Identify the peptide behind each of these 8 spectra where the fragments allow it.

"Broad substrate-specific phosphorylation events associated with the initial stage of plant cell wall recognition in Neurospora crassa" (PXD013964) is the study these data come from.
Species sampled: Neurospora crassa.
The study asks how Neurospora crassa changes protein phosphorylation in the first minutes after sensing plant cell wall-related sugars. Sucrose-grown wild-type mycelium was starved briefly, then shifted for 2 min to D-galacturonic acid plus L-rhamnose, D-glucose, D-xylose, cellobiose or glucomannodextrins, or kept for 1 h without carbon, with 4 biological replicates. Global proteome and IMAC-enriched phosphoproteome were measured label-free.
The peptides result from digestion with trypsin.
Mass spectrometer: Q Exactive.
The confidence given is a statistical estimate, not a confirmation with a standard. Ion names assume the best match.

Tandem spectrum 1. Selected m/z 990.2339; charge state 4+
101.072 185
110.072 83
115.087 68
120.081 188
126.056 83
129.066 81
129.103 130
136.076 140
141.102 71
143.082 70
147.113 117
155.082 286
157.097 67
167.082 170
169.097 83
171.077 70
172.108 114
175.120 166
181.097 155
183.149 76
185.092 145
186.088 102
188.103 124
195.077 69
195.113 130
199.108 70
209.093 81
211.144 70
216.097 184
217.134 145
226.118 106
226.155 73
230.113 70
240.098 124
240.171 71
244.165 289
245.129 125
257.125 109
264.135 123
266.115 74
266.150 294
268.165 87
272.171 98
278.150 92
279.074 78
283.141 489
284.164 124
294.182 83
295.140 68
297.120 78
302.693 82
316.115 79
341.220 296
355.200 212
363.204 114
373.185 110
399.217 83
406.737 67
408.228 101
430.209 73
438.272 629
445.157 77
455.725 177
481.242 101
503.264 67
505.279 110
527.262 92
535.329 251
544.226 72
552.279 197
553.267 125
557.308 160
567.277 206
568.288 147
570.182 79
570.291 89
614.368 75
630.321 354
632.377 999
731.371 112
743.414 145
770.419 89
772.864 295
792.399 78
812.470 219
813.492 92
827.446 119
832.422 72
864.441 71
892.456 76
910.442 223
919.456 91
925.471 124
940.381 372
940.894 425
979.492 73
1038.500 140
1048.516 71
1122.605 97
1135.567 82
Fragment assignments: y1 +K (147.11); y2 +P (244.17); y3 +P (341.22); y4 +P (438.27); y5 +P (535.33); y5^2 (268.17); y6 +P (632.38); y8 +PT[+79.9663] (910.44); y8^2 (455.73); y10 +GA (1038.50); y19^2 (979.49); b2 +NT (216.10); b6 (570.29); y1-18 (129.10); y2-18 (226.16); y8-98 (812.47); y8-98^2 (406.74); b3-18 (295.14); b5-18 (481.24); b6-18 (552.28); b6-17 (553.27); b9-17 (864.44); a2 (188.10); PAG internal (226.12); QGA internal (257.13); PPA internal (266.15); PGQ internal (283.14); PSVA internal (355.20); PPPA internal (363.20); PFQ internal (373.19); FPGQ internal (430.21); PFPGQ internal (527.26); immonium Q (101.07); immonium F (120.08)
Best match: NTPSVAPLTS[+79.9663]PFPGQPGIASPPPAGPFQQGAPT[+79.9663]PPPPPK isolated at M+1
Assignment confidence: possible, 50%
Not ruled out: NTPSVAPLTSPFPGQPGIAS[+79.9663]PPPAGPFQQGAPT[+79.9663]PPPPPK isolated at M+1, unlikely, 35%
The fragments leave the site open.
Source protein: Protein transport protein sec31 (sec31, Q873A1)
Organism: Neurospora crassa
Precursor neutral mass: 3956.906 Da (M+1 peak)

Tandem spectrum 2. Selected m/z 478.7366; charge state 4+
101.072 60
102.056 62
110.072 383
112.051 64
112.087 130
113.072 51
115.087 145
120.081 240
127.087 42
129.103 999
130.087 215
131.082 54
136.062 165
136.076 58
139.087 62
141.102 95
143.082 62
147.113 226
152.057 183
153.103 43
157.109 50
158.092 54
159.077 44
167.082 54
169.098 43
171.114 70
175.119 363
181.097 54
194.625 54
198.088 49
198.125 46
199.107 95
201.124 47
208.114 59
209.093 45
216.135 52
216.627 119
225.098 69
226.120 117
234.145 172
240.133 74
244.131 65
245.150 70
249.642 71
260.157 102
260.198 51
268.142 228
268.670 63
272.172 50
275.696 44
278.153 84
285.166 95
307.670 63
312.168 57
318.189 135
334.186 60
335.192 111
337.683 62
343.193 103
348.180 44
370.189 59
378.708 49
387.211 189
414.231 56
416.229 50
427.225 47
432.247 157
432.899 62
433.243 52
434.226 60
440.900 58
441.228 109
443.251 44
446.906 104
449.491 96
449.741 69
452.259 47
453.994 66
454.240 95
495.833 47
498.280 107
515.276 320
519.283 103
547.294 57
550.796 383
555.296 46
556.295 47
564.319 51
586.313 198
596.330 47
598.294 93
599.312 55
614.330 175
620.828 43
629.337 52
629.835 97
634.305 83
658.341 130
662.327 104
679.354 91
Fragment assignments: y1 +R (175.12); y4 +SPG (416.23); y6 +PT (614.33); y6^2 (307.67); y10^2 (515.28); y11^2 +A (550.80); y12^2 +A (586.31); y13^2 +S (629.84); y14^2 +G (658.34); y1-18 (157.11); y1-17 (158.09); y3-17 (312.17); y13-18^2 (620.83); b4-98 (370.19); b5-98 (498.28); b5-98^2 (249.64); b6-98 (555.30); b6-98^2 (278.15); prec-98^4 (453.99); AAT-18 internal (226.12); AAT internal (244.13); immonium R-17 (112.09); b6-98 13C (556.30)
Best match: RSGS[+79.9663]KGSAAATSRPTSPGR isolated at M+1
Assignment confidence: possible, 50%
Not ruled out: RS[+79.9663]GSKGSAAATSRPTSPGR isolated at M+1, possible, 50%
The fragments leave the site open.
Source protein: Glycogenin (gnn, V5ILS6)
Organism: Neurospora crassa
Precursor neutral mass: 1910.917 Da (M+1 peak)

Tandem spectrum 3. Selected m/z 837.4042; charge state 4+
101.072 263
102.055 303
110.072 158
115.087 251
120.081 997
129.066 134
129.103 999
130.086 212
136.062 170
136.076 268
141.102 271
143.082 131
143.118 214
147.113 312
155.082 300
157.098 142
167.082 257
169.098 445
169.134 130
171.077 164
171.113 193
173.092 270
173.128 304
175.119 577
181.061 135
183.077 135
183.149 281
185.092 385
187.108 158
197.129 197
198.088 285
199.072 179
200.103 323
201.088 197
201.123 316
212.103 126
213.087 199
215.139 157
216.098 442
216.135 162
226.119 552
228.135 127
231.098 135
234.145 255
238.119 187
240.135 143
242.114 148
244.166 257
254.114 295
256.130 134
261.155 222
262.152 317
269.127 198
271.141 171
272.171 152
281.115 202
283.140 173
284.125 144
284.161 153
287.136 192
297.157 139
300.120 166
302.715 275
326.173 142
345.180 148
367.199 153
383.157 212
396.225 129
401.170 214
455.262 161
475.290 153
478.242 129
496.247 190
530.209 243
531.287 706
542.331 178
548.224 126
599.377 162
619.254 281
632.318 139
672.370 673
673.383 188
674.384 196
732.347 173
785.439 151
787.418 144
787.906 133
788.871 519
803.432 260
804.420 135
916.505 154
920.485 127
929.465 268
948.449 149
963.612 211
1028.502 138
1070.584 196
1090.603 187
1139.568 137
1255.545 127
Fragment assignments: y1 +R (175.12); y2 +S (262.15); y5 +PTA (531.29); y7^2 +TT (367.20); b2 +QA (200.10); b3 +A (271.14); b5 +PQ (496.25); b9 (920.49); b2-17 (183.08); b3-17 (254.11); b5-18 (478.24); a1 (101.07); immonium E (102.06)
Best match: QAAPQPIDVS[+79.9663]ITLAGPSTEAAAPDTETTPTASR isolated at M+2
Assignment confidence: unlikely, 20%
Not ruled out: QAAPQPIDVSITLAGPSTEAAAPDTETT[+79.9663]PTASR isolated at M+2, unlikely, 10%; QAAPQPIDVSIT[+79.9663]LAGPSTEAAAPDTETTPTASR isolated at M+2, unlikely, 10%; QAAPQPIDVSITLAGPSTEAAAPDTET[+79.9663]TPTASR isolated at M+2, unlikely, 10%
The fragments leave the site open.
Precursor neutral mass: 3345.588 Da (M+2 peak)

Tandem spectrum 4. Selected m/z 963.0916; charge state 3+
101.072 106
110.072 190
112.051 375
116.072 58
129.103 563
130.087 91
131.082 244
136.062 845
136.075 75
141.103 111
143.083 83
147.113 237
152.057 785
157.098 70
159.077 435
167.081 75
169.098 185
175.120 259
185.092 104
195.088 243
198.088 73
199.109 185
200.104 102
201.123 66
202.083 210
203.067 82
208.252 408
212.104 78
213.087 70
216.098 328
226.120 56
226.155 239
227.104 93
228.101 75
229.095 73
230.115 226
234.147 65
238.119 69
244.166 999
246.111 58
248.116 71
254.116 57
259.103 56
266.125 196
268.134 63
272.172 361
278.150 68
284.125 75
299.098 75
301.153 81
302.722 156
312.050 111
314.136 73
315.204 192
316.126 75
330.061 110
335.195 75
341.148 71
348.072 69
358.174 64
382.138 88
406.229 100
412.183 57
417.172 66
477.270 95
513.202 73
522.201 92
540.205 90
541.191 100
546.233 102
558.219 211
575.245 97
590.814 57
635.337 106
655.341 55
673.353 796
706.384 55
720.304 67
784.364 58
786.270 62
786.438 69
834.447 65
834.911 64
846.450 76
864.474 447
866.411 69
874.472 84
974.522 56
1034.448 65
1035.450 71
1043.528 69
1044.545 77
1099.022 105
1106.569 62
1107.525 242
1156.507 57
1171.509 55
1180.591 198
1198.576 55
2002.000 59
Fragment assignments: y1 +K (147.11); y2 +P (244.17); y3 +A (315.20); y7 (673.35); y8 +L (786.44); y10 +ST (974.52); y22^2 (1156.51); b2 +SA (159.08); b3 +S (246.11); b6 +NNT (575.25); y1-18 (129.10); y1-17 (130.09); y2-18 (226.16); y7-18 (655.34); y11-98 (1043.53); y12-98 (1180.59); y17-98^2 (834.91); y22-98^2 (1107.53); b3-18 (228.10); b6-17 (558.22); a2 (131.08); SNN internal (316.13); SNNT internal (417.17); PGNNY internal (546.23); immonium H (110.07); immonium Y (136.08)
Best match: SASNNTPGNNYSSSNIHS[+79.9663]STLPSSSAPK isolated at M+1
Assignment confidence: likely, 80%
Not ruled out: SASNNTPGNNYSSSNIHSS[+79.9663]TLPSSSAPK isolated at M+1, unlikely, 5%
The fragments leave the site open.
Source protein: Uncharacterized protein (NCU00420, U9WH02)
Organism: Neurospora crassa
Precursor neutral mass: 2886.253 Da (M+1 peak)

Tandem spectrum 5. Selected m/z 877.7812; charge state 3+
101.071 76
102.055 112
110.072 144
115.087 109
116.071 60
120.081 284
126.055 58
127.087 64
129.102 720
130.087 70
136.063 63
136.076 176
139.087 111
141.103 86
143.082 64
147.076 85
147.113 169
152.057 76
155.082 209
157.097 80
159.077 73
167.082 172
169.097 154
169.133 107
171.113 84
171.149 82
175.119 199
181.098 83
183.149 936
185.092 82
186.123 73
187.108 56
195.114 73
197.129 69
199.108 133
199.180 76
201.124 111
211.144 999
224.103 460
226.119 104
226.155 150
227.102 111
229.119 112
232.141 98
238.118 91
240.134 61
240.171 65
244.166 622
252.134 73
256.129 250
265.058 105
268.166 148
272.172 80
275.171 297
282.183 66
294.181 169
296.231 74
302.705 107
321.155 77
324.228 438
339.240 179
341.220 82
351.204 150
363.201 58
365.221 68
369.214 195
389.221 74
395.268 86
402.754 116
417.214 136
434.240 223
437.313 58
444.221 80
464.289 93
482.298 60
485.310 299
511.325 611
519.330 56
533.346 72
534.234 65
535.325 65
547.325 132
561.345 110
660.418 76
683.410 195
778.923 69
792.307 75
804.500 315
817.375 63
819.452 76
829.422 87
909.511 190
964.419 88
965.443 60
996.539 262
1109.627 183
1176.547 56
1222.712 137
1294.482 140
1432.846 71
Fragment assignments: y1 +K (147.11); y2 +P (244.17); y5 +PGL (511.33); y8 +PPV (804.50); y8^2 (402.75); b2 +SA (159.08); b3 +P (256.13); b4 +I (369.21); b5 +I (482.30); y1-18 (129.10); y1-17 (130.09); y2-18 (226.16); y3-18 (339.24); b3-18 (238.12); b4-18 (351.20); b5-18 (464.29); b6-18 (535.33); a4 (341.22)
Best match: SAPIIAPTSGSGPGPS[+79.9663]PSGGAPPVPGLPK isolated at M+1
Assignment confidence: possible, 45%
Not ruled out: SAPIIAPTSGSGPGPSPS[+79.9663]GGAPPVPGLPK isolated at M+1, unlikely, 20%; SAPIIAPTSGS[+79.9663]GPGPSPSGGAPPVPGLPK isolated at M+1, unlikely, 10%; SAPIIAPT[+79.9663]SGSGPGPSPSGGAPPVPGLPK isolated at M+1, unlikely, 5%
The fragments leave the site open.
Source protein: WH2 domain-containing protein (NCU03089, Q7SCZ7)
Organism: Neurospora crassa
Precursor neutral mass: 2630.322 Da (M+1 peak)

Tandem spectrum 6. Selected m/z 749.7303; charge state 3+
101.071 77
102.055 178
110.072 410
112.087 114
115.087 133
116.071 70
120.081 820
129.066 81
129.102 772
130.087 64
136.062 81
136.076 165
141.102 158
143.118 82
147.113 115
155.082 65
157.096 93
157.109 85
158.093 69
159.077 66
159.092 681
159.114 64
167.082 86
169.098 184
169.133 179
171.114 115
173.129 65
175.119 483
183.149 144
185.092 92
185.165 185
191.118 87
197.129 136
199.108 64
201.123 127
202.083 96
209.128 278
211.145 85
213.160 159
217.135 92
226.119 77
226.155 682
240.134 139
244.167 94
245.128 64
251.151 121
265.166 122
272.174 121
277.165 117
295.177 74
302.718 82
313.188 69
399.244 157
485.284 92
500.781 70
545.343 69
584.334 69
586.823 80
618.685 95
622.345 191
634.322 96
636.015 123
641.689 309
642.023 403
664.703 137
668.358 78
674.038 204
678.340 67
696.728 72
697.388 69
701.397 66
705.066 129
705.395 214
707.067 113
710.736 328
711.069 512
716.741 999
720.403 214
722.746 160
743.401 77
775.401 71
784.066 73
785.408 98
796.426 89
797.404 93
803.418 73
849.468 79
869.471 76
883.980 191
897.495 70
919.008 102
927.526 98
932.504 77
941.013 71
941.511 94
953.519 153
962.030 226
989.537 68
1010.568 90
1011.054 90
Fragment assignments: y1 +R (175.12); y5 (485.28); y12^2 (584.33); b2 +KP (226.16); b3 +S (313.19); b3^2 (157.10); y1-18 (157.11); y1-17 (158.09); y20-98^2 (962.03); b2-17 (209.13); b3-18 (295.18); b7-17 (668.36); prec-98^3 (716.74); prec-18^3 (743.40); immonium R-17 (112.09)
Best match: KPSVSSVGT[+79.9663]RPSIGATRPVGGR isolated at M+1
Assignment confidence: unlikely, 15%
Not ruled out: KPS[+79.9663]VSSVGTRPSIGATRPVGGR isolated at M+1, unlikely, 15%; KPSVS[+79.9663]SVGTRPSIGATRPVGGR isolated at M+1, unlikely, 15%; KPSVSS[+79.9663]VGTRPSIGATRPVGGR isolated at M+1, unlikely, 10%
The fragments leave the site open.
Precursor neutral mass: 2246.169 Da (M+1 peak)

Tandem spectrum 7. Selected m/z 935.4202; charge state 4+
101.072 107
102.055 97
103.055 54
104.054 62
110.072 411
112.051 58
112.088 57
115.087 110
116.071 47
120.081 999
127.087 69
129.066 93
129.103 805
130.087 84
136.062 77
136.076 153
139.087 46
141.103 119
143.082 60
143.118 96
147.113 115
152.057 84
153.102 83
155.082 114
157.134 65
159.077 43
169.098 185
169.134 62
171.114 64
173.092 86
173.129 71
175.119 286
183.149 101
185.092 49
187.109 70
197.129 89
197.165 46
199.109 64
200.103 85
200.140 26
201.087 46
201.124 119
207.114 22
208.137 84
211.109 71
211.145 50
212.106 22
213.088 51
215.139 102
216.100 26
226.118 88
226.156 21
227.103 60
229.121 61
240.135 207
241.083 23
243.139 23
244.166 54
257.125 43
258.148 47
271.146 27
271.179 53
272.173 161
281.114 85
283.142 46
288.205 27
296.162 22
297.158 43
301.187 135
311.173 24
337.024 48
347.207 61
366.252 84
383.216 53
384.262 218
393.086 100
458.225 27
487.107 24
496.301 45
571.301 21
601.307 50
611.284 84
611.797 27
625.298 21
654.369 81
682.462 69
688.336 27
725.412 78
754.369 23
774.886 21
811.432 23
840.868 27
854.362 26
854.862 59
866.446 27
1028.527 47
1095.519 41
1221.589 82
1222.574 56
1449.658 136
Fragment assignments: y1 +R (175.12); y3 +TA (347.21); y5 +YD (625.30); y7 +IQ (866.45); y10 +PEE (1221.59); y10^2 (611.28); y12 +PM (1449.66); y13^2 +V (774.89); y33^3 (1222.57); b2 +AA (143.08); b3 +K (271.18); b4 +L (384.26); b9 (811.43); b3-18^2 (127.09); b4-18 (366.25); b22-98^2 (1095.52); a2 (115.09); immonium Q (101.07); immonium E (102.06); immonium M (104.05); immonium H (110.07); immonium R-17 (112.09); immonium Y (136.08)
Best match: AAKLPSEGGS[+79.9663]GHDAHQLEEGHVPMPEEIQYDTAR isolated at M+2
Assignment confidence: possible, 60%
Not ruled out: AAKLPS[+79.9663]EGGSGHDAHQLEEGHVPMPEEIQYDTAR isolated at M+2, unlikely, 20%; AAKLPSEGGS[+79.9663]GHDAHQ[+0.9840]LEEGHVPMPEEIQYDTAR isolated at M+1, unlikely, 10%
Source protein: MFS transporter (NCU04656, Q1K6F9)
Organism: Neurospora crassa
Precursor neutral mass: 3737.652 Da (M+2 peak)

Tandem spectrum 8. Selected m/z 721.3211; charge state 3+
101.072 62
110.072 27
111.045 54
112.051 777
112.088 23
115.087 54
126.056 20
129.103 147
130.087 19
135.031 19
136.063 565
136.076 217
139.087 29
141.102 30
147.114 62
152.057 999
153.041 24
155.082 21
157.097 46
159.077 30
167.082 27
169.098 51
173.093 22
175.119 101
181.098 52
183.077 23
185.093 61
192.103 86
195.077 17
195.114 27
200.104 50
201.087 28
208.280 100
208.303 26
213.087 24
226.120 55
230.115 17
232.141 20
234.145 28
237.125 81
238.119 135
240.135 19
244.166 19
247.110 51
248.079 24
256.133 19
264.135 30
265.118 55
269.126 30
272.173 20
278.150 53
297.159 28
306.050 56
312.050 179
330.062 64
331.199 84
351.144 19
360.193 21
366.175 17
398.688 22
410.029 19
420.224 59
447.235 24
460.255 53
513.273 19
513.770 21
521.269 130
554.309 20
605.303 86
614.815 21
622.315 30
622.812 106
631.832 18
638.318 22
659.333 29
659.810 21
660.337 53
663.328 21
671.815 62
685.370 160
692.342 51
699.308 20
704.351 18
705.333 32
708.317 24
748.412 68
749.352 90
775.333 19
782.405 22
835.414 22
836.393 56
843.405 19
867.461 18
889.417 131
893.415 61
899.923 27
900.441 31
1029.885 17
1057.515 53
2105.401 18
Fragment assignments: y1 +R (175.12); y2 +G (232.14); y3 +Q (360.19); y4 +S (447.24); y6 +GT (605.30); y7 +S (692.34); y8 +G (749.35); y9 +S (836.39); y10 +G (893.42); b2 +YT (265.12); y8-18^2 (366.18); y16-98^2 (708.32); y18-98^2 (843.41); y19-98^2 (899.92); b2-18 (247.11); a2 (237.13); immonium Q (101.07); immonium R-17 (112.09); immonium Y (136.08)
Best match: YTLNRPGT[+79.9663]GNNGSGSGTSQGR isolated at M+1
Assignment confidence: probable, 85%
Not ruled out: none
Chemical formula: C82H134N31O36P
Monoisotopic mass: 2159.9345 Da
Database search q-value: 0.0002
Source protein: DNA replication licensing factor MCM2 (NCU04327, Q1K713)
Organism: Neurospora crassa
Precursor neutral mass: 2160.941 Da (M+1 peak)
Residues the ladder does not order: Y1-T2, L3-N11, G16-T17